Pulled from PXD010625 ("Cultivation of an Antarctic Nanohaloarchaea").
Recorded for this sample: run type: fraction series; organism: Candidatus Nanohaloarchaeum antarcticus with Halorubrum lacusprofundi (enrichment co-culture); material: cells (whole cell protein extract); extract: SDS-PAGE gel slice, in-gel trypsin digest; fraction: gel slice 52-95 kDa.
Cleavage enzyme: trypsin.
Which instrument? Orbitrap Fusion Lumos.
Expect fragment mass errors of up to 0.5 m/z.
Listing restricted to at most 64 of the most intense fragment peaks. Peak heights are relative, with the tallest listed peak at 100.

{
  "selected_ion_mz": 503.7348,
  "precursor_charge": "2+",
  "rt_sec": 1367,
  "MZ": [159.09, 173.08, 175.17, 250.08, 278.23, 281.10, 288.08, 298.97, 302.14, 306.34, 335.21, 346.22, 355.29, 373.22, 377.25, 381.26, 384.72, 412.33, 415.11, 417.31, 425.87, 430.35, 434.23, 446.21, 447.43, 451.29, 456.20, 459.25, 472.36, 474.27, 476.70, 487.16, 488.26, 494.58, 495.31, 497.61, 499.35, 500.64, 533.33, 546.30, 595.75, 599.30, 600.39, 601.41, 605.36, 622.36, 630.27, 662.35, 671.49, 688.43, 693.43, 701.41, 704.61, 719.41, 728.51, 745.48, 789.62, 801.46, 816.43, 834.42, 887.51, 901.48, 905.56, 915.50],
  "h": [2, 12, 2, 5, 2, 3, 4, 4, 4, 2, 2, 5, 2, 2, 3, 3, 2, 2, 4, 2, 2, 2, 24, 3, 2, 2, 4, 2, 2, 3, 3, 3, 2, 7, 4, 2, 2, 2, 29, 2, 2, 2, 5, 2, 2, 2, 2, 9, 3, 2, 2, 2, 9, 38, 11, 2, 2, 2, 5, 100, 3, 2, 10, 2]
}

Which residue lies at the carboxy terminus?
Residue: arginine (R).

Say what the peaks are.
- 175.17: y_1+
- 377.25: y_3+
- 434.23: y_4+
- 533.33: y_5+
- 662.35: y_6+
- 719.41: y_7+
- 834.42: y_8+
- 905.56: y_9+
- 173.08: b_2+
- 288.08: b_3+
- 474.27: b_5+
- 630.27: b_7+
- 417.31: y_4-NH3+
- 816.43: y_8-H2O+
- 887.51: y_9-H2O+
- 456.20: b_5-H2O+
- 446.21: a_5+

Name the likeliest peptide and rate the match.
TADGEVGAMR (0.99)

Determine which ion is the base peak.
That peak, m/z 834.42, is y_8+: the last 8 residues (DGEVGAMR), charge 1+.